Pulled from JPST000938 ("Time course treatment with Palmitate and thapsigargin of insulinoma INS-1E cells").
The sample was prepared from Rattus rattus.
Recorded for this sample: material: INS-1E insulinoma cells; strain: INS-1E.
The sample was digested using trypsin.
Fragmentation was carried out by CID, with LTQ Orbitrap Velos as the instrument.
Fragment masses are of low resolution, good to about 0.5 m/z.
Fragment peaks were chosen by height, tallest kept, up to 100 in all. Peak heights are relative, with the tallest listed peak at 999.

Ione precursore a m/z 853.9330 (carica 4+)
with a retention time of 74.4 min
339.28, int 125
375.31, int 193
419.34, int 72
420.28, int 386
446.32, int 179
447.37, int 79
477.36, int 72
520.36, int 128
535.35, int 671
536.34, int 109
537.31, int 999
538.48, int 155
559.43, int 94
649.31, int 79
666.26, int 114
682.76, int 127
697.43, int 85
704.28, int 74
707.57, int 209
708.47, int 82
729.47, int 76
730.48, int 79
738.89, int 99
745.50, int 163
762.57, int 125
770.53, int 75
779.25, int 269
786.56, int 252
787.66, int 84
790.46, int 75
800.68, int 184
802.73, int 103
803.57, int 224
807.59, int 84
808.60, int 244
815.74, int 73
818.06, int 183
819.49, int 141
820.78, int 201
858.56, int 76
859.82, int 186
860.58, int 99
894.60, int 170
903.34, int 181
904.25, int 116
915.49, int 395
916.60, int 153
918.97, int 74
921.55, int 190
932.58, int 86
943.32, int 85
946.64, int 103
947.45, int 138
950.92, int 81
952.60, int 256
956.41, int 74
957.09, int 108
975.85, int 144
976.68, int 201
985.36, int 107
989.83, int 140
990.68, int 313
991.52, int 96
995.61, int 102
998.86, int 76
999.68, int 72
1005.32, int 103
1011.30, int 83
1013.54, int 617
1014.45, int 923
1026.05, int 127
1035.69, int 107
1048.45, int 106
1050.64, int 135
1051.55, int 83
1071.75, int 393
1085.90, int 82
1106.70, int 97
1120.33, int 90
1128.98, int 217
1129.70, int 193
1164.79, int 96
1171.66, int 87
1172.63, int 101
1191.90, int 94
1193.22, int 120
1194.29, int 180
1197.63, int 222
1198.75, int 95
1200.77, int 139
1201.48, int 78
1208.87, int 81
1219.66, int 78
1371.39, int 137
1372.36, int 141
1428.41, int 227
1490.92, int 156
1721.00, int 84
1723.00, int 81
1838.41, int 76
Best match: [+304.2054]-ALGGHM[+15.9949]TTLSGEEISYTGSDGIEGGLLASIR [almost certain, 99%]
PTMs: an iTRAQ 8-plex tag on the N-terminus and oxidation on M6
Elemental formula: C138[13C]7H238N39[15N]O52S
Monoisotopic mass: 3411.7135 Da
Precursor mass error: -3.1 ppm
Matched intensity: 22%
Protein match: Golgi-resident adenosine 3',5'-bisphosphate 3'-phosphatase (Bpnt2, D4AD37)
Position in protein: 308-338
Observed mass: 3411.703 Da
Assignments:
1013.54 y(30)(3+)
915.49 y(9)
1071.75 b(8)-H2O
786.56 y(8)
375.31 y(3)
859.82 b(14)(2+)
903.34 b(15)(2+)
446.32 y(4)
916.60 y(9) M+1
975.85 y(29)(3+) or b(16)-H2O(2+)
1200.77 y(12)
1371.39 b(25)(2+)
1193.22 b(21)(2+)
1164.79 b(20)(2+)
559.43 y(5)
787.66 y(8) M+1
1085.90 y(11)
729.47 y(7)